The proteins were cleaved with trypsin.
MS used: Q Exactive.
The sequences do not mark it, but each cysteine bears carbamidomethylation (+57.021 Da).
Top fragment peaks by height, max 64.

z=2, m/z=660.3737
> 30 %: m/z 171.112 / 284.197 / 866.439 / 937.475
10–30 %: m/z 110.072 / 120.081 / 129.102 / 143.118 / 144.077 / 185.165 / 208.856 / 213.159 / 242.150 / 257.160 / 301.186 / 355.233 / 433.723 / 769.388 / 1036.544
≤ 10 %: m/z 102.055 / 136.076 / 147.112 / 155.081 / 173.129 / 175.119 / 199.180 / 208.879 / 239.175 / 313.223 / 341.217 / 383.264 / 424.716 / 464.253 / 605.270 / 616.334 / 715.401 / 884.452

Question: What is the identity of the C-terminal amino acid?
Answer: Residue: lysine (K).

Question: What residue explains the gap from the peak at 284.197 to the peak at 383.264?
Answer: A gap of 99.067 fits valine (V), residue mass 99.068.

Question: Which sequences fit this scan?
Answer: GILVAPGTFYGPK (almost certain)

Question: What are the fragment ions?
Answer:
147.112 y1
301.186 y3
464.253 y4
769.388 y7
866.439 y8
433.723 y8++
937.475 y9
1036.544 y10
171.112 b2
284.197 b3
383.264 b4
129.102 y1-H2O
424.716 y8-H2O++
143.118 a2
155.081 internal PG
185.165 internal LV-CO
213.159 internal LV
120.081 immonium F
136.076 immonium Y

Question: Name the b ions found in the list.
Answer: b2, b3 and b4.

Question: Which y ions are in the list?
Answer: y1, y3, y4, y7, y8, y9 and y10.

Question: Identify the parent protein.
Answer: N-succinyldiaminopimelate aminotransferase (RAM_05225, A0A9R0NRY2), residues 326 to 338.

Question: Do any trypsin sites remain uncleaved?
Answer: It has none.